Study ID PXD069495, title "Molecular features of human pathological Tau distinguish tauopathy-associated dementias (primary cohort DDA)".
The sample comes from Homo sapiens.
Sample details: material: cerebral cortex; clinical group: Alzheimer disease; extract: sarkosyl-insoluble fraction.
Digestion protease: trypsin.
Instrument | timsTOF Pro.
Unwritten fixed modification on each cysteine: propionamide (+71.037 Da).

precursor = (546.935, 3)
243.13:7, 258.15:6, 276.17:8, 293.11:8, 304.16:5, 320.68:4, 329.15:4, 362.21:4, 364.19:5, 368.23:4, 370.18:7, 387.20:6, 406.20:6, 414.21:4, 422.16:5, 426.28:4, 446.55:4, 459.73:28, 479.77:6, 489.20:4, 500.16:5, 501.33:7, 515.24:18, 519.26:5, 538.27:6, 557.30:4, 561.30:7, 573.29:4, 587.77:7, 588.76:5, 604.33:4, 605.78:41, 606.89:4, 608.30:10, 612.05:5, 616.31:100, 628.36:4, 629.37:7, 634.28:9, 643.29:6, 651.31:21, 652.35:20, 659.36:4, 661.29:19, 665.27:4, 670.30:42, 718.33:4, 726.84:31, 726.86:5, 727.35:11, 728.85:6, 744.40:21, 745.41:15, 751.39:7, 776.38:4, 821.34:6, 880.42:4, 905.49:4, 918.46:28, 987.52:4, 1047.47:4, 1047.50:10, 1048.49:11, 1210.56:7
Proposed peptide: SVIEYECKPNETR [99%]
Modifications: only the fixed ones; Elemental formula: C69H111N19O25S; Calculated monoisotopic mass: 1637.7719 Da; Organism: Homo sapiens; Measured neutral mass: 1637.783 Da; Order not fixed by the main ion series: N10-E11, T12-R13
Peak labels:
243.13:7 [internal IE], 258.15:6 [none], 276.17:8 [y2], 293.11:8 [internal EY], 304.16:5 [none], 320.68:4 [none], 329.15:4 [none], 362.21:4 [none], 364.19:5 [y6-NH3++], 368.23:4 [none], 370.18:7 [none], 387.20:6 [y3-H2O], 406.20:6 [none], 414.21:4 [none], 422.16:5 [internal EYE], 426.28:4 [none], 446.55:4 [none], 459.73:28 [y7++], 479.77:6 [none], 489.20:4 [none], 500.16:5 [none], 501.33:7 [none], 515.24:18 [y8-H2O++], 519.26:5 [y4], 538.27:6 [none], 557.30:4 [none], 561.30:7 [none], 573.29:4 [none], 587.77:7 [none], 588.76:5 [none], 604.33:4 [none], 605.78:41 [y9++], 606.89:4 [none], 608.30:10 [none], 612.05:5 [none], 616.31:100 [y5], 628.36:4 [none], 629.37:7 [none], 634.28:9 [none], 643.29:6 [none], 651.31:21 [none], 652.35:20 [none], 659.36:4 [none], 661.29:19 [y10-H2O++], 665.27:4 [none], 670.30:42 [y10++], 718.33:4 [y11-NH3++], 726.84:31 [y11++], 726.86:5 [none], 727.35:11 [none], 728.85:6 [none], 744.40:21 [y6], 745.41:15 [none], 751.39:7 [none], 776.38:4 [y12++], 821.34:6 [none], 880.42:4 [none], 905.49:4 [none], 918.46:28 [y7], 987.52:4 [none], 1047.47:4 [none], 1047.50:10 [y8], 1048.49:11 [none], 1210.56:7 [y9]